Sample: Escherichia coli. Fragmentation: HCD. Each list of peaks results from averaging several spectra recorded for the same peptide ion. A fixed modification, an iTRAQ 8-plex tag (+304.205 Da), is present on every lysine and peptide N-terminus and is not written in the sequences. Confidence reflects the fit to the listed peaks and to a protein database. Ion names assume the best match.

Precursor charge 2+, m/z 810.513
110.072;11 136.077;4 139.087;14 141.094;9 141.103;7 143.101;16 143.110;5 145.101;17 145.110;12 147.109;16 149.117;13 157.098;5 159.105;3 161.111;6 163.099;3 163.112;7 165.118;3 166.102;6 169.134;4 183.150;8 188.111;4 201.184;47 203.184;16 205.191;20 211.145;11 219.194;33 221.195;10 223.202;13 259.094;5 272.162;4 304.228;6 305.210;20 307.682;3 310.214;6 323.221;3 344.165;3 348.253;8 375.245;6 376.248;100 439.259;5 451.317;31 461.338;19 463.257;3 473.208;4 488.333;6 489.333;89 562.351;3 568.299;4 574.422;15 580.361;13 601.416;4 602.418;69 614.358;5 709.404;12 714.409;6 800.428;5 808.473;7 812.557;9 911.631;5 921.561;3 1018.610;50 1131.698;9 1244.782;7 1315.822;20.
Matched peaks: y1 = 451.317 | y2 = 580.361 | y3 = 709.404 | y4 = 808.473 | y5 = 921.561 | y6 = 1018.610 | y7 = 1131.698 | y8 = 1244.782 | b1 = 376.248 | b2 = 489.333 | b3 = 602.418 | b5 = 812.557 | b6 = 911.631 | y2-H2O = 562.351 | a1 = 348.253 | a2 = 461.338 | a3 = 574.422 | int(LP-CO) = 183.150 | int(LP) = 211.145 | int(EE) = 259.094 | int(PLV) = 310.214 | int(PLVE) = 439.259 | int(PLVEE) = 568.299 | whole tag = 305.210
Leading candidate: ALLPLVEEK (99%)
Modifications: only the fixed ones; Matched intensity: 57%; Backbone bonds with an ion: 8 of 8; Order not shown by the fragments: none